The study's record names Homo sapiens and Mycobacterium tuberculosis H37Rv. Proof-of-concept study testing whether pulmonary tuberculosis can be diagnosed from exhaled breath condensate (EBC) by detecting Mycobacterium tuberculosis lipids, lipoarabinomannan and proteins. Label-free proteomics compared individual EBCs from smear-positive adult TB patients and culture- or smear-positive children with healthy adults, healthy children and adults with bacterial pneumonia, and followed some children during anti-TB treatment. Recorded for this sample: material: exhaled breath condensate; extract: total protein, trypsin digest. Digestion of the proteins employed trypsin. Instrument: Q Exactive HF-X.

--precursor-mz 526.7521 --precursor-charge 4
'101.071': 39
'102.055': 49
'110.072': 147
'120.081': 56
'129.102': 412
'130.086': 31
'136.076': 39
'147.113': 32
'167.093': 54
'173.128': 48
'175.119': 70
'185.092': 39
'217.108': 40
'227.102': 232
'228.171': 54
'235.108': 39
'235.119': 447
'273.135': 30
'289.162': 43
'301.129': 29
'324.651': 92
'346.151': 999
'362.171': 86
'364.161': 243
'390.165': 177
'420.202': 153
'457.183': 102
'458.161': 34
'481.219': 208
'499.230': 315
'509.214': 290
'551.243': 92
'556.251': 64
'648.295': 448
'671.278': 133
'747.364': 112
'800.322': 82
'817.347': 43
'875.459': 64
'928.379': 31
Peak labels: 175.119: y1 +R; 289.162: y2 +N; 420.202: y3 +M; 551.243: y4 +M; 648.295: y5 +P; 324.651: y5(2+); 747.364: y6 +V; 875.459: y7 +K; 457.183: b3 +DFH(cam); 556.251: b4 +V; 671.278: b5 +D; 800.322: b6 +E; 928.379: b7 +Q; 235.108: a2; 101.071: imm. Q; 102.055: imm. E; 110.072: imm. H; 120.081: imm. F
Match: DFH(cam)VDEQTTVKVPMMNR
How sure: 45%
Competing matches: (cam)-DFHVDEQTTVKVPMMNR (confidence 20%); D(cam)FHVDEQTTVKVPMMNR (confidence 5%)
Localization is not certain.